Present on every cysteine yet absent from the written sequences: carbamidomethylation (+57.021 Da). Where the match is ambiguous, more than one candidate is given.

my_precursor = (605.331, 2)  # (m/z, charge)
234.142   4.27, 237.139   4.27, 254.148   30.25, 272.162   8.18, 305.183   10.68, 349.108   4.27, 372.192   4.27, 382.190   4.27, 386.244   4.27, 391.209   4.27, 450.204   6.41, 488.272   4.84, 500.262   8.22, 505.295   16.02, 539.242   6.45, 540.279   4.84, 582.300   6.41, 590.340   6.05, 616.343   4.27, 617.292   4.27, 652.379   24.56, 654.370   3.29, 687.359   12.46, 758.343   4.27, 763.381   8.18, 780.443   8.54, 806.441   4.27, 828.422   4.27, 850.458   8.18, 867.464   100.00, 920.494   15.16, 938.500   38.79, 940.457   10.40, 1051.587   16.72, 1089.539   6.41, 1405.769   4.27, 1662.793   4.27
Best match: ASLASQFSLASK (secure)
Modified residues: none; Formula: C53H88N14O18; Theoretical neutral mass: 1208.6401 Da; Matched intensity: 70%; Backbone bonds with an ion: 7 of 11; Observed mass: 1208.647 Da; Residues whose order the peaks leave open: A1-S2, S5-Q6, S8-L9, S11-K12
Matched peaks:
234.142   4.27 y2, 237.139   4.27 unknown, 254.148   30.25 b3-H2O, 272.162   8.18 b3, 305.183   10.68 y3, 349.108   4.27 unknown, 372.192   4.27 unknown, 382.190   4.27 unknown, 386.244   4.27 unknown, 391.209   4.27 unknown, 450.204   6.41 int(SQFS), 488.272   4.84 y5-NH3, 500.262   8.22 unknown, 505.295   16.02 y5, 539.242   6.45 unknown, 540.279   4.84 b6-H2O, 582.300   6.41 unknown, 590.340   6.05 unknown, 616.343   4.27 unknown, 617.292   4.27 unknown, 652.379   24.56 y6, 654.370   3.29 unknown, 687.359   12.46 b7-H2O, 758.343   4.27 unknown, 763.381   8.18 unknown, 780.443   8.54 unknown, 806.441   4.27 unknown, 828.422   4.27 unknown, 850.458   8.18 unknown, 867.464   100.00 y8, 920.494   15.16 y9-H2O, 938.500   38.79 y9, 940.457   10.40 unknown, 1051.587   16.72 y10, 1089.539   6.41 unknown, 1405.769   4.27 unknown, 1662.793   4.27 unknown

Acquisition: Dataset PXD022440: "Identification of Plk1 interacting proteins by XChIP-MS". Derived from Xenopus laevis. The study asks which chromatin-bound and nuclear proteins interact with Polo-like kinase 1 during unperturbed DNA replication in Xenopus egg extracts. Sperm nuclei replicated in extract for 15 or 60 minutes were cross-linked, their chromatin was sheared, and it was immunoprecipitated with anti-Plk1 or pre-immune control serum before shotgun proteomics. The sample: material: chromatin immunoprecipitate from sperm nuclei replicated in egg extract; extract: formaldehyde cross-linked chromatin immunoprecipitation, in-gel tryptic digest. Digestion of the proteins employed trypsin. The instrument in this experiment was TripleTOF 4600.